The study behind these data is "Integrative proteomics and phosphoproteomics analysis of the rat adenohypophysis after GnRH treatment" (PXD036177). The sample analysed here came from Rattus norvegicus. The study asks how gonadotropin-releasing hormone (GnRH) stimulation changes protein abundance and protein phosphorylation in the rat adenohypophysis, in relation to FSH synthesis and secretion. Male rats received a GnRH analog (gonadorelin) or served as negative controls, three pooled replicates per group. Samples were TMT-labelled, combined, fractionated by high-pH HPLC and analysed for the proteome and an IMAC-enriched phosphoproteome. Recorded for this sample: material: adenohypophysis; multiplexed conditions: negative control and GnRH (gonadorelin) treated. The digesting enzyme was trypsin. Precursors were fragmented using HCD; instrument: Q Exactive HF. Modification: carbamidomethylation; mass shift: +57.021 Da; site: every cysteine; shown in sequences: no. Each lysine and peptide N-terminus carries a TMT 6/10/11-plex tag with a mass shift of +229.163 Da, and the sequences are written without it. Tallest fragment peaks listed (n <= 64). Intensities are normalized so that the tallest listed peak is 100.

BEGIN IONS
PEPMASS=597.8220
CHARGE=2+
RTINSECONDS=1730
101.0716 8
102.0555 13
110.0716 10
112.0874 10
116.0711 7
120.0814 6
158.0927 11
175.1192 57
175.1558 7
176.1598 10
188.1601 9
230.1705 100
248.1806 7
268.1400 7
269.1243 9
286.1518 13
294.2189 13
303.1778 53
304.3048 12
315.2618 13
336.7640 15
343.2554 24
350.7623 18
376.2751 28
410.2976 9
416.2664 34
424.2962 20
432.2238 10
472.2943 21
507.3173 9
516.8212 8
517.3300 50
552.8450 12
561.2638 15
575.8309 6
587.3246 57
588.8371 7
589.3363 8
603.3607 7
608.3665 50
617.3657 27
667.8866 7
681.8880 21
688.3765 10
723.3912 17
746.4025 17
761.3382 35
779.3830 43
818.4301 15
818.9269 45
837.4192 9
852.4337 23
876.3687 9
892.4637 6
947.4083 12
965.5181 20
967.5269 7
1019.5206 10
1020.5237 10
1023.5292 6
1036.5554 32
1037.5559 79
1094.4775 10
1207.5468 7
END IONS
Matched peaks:
175.1192 y1
303.1778 y2
416.2664 y3
779.3830 b5
892.4637 b6
1020.5237 b7
158.0927 y1-NH3
286.1518 y2-NH3
101.0716 imm Q
112.0874 imm R-NH3
120.0814 imm F
230.1705 intact tag
Rank 1: ADTFDLQR, 90%
Modified residues: only the fixed ones | Formula: C49[13C]4H84N13[15N]O17 | Precursor error: +4.3 ppm | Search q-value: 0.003 | Measured neutral mass: 1193.629 Da | Residues the ladder does not order: A1-D5
Looks chimeric with: KLFADAEEEQR/3 at m/z 598.67, with y3 432.2238, y4 561.2638, y7 876.3687, y8 947.4083, y9 1094.4775